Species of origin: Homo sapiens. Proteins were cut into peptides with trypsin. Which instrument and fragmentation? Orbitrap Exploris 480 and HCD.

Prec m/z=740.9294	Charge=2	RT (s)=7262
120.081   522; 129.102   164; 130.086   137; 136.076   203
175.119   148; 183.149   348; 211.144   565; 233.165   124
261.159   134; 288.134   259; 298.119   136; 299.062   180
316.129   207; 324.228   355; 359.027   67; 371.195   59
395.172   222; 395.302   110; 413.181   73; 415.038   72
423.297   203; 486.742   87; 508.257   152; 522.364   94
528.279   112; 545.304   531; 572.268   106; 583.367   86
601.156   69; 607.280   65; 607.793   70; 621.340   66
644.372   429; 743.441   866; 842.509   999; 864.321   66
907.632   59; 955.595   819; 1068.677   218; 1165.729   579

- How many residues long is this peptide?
  It contains 13 residues.

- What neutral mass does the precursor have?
  Subtract 1.00728 from the m/z and multiply the result by 2: 1479.844 Da.

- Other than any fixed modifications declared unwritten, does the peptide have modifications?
  Nope.

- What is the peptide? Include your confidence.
  #1 EWPLLVVVPSSVR, probability 99%

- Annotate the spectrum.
  y1 175.119
y5 545.304
y6 644.372
y7 743.441
y8 842.509
y9 955.595
y10 1068.677
y11 1165.729
y11++ 583.367
b2 316.129
b3 413.181
y5-NH3 528.279
b2-H2O 298.119
b3-H2O 395.172
b4-H2O 508.257
b5-H2O 621.340
a2 288.134
int PL-CO 183.149
int PL 211.144
int PLL 324.228
int VPSS 371.195
int PLLV 423.297
int PLLVV 522.364

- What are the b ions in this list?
  b2 and b3.